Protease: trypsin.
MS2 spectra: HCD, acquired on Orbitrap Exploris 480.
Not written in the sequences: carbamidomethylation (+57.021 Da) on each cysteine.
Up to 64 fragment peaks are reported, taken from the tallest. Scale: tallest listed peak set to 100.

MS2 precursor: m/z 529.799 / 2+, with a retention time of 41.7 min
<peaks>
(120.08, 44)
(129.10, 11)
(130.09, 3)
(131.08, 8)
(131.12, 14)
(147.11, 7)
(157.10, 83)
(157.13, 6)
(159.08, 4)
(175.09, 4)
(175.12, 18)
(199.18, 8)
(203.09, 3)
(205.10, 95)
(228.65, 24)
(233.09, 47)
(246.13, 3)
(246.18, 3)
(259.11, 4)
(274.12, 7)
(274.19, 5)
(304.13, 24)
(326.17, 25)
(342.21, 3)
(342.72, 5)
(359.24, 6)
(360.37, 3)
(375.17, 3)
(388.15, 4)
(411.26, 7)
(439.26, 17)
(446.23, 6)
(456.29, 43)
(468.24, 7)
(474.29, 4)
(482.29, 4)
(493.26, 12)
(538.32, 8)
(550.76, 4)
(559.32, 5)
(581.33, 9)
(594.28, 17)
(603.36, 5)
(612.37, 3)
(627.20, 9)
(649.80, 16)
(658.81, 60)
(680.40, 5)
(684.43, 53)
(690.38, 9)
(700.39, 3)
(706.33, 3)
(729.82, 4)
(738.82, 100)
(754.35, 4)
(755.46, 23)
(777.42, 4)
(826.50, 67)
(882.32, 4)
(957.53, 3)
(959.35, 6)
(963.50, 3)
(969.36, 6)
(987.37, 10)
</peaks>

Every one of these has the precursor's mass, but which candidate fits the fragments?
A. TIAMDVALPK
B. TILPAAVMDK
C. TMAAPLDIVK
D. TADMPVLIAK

C
Matched fragment ions of the b and y series: 2 for A, 2 for B, 11 for C and 2 for D.

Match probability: 99%
Labelled peaks: 147.11 y1 +K; 246.18 y2 +V; 474.29 y4 +DI; 684.43 y6 +PL; 342.72 y6++; 755.46 y7 +A; 826.50 y8 +A; 957.53 y9 +M; 233.09 b2 +TM; 304.13 b3 +A; 375.17 b4 +A; 129.10 y1-H2O; 130.09 y1-NH3; 205.10 a2; 274.12 int MAA; 326.17 int PLD; 439.26 int PLDI; 538.32 int PLDIV